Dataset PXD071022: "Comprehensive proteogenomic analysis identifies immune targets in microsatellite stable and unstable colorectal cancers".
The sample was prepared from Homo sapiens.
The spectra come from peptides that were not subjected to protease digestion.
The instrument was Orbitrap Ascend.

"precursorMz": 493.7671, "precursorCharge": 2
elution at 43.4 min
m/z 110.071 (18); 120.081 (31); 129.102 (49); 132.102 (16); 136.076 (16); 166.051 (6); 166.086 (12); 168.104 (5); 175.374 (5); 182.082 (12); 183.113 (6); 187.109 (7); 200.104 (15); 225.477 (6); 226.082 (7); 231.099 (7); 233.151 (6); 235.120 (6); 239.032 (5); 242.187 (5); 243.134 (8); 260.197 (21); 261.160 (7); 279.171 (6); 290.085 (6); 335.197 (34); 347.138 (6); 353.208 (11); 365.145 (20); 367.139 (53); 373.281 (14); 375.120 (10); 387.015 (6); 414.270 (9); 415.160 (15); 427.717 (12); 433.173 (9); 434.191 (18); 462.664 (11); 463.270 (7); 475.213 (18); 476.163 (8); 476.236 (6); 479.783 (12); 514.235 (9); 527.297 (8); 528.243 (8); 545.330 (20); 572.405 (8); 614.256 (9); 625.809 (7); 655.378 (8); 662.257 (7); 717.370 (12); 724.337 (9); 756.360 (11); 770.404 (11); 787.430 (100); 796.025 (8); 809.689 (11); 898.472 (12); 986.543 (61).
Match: AQNQGDIKL
Confidence in the match: 0.99
Modified residues: none
Formula: C41H71N13O15
Monoisotopic mass: 985.5193 Da
Error: +0.4 ppm
Backbone bonds with an ion: 5 of 8
Precursor neutral mass: 985.520 Da
Residues the ladder does not order: A1-Q2, N3-Q4, G5-D6
Labelled peaks:
m/z 110.071 (18) "?"; 120.081 (31) "?"; 129.102 (49) "?"; 132.102 (16) "y1"; 136.076 (16) "?"; 166.051 (6) "?"; 166.086 (12) "?"; 168.104 (5) "?"; 175.374 (5) "?"; 182.082 (12) "?"; 183.113 (6) "?"; 187.109 (7) "?"; 200.104 (15) "b2"; 225.477 (6) "?"; 226.082 (7) "?"; 231.099 (7) "?"; 233.151 (6) "?"; 235.120 (6) "?"; 239.032 (5) "?"; 242.187 (5) "y2-H2O"; 243.134 (8) "?"; 260.197 (21) "y2"; 261.160 (7) "?"; 279.171 (6) "?"; 290.085 (6) "?"; 335.197 (34) "?"; 347.138 (6) "?"; 353.208 (11) "?"; 365.145 (20) "?"; 367.139 (53) "?"; 373.281 (14) "y3"; 375.120 (10) "?"; 387.015 (6) "?"; 414.270 (9) "?"; 415.160 (15) "internal-NQGD"; 427.717 (12) "?"; 433.173 (9) "?"; 434.191 (18) "?"; 462.664 (11) "?"; 463.270 (7) "?"; 475.213 (18) "?"; 476.163 (8) "?"; 476.236 (6) "?"; 479.783 (12) "?"; 514.235 (9) "?"; 527.297 (8) "?"; 528.243 (8) "?"; 545.330 (20) "y5"; 572.405 (8) "?"; 614.256 (9) "b6"; 625.809 (7) "?"; 655.378 (8) "y6-H2O"; 662.257 (7) "?"; 717.370 (12) "?"; 724.337 (9) "?"; 756.360 (11) "?"; 770.404 (11) "y7-NH3"; 787.430 (100) "y7"; 796.025 (8) "?"; 809.689 (11) "?"; 898.472 (12) "y8-NH3"; 986.543 (61) "?".